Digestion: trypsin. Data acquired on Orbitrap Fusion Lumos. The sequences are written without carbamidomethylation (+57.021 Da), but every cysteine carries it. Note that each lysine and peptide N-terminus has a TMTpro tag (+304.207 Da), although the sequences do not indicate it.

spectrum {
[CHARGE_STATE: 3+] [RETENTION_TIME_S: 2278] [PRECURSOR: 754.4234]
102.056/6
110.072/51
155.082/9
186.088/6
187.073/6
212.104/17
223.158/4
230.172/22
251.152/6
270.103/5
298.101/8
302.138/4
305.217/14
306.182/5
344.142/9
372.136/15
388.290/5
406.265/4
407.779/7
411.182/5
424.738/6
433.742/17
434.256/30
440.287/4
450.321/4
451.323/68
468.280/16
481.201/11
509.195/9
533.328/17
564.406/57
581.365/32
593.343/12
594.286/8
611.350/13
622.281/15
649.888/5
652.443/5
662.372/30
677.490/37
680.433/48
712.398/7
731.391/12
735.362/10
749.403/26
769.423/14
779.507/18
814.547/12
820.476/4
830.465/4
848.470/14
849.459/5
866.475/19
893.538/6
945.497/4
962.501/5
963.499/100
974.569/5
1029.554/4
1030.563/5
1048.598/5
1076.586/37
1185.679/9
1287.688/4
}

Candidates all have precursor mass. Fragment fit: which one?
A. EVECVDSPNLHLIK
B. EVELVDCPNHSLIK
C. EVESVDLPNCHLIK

C.

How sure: secure
Fragment annotation: 102.056 -> immonium E; 110.072 -> immonium H; 212.104 -> int(PN); 223.158 -> int(HL-CO); 251.152 -> int(HL); 270.103 -> int(CH-CO); 298.101 -> int(CH); 302.138 -> int(SVD); 305.217 -> whole tag; 372.136 -> int(PNC); 406.265 -> a1; 407.779 -> y4 2+; 411.182 -> int(CHL); 434.256 -> b1; 451.323 -> y1; 509.195 -> int(PNCH); 533.328 -> b2; 564.406 -> y2; 593.343 -> y7 2+; 622.281 -> int(PNCHL); 649.888 -> y8 2+; 662.372 -> b3; 677.490 -> y3; 731.391 -> b4-H2O; 735.362 -> int(PNCHLI); 749.403 -> b4; 814.547 -> y4; 820.476 -> a5; 830.465 -> b5-H2O; 848.470 -> b5; 945.497 -> b6-H2O; 963.499 -> b6; 974.569 -> y5; 1076.586 -> b7; 1185.679 -> y7; 1287.688 -> b9
Probable second peptide in the scan: YLVVNADEGEPGTCK (3+, m/z 754.07): 581.365 -> b2; 611.350 -> y2; 680.433 -> b3; 712.398 -> y3; 769.423 -> y4; 779.507 -> b4; 866.475 -> y5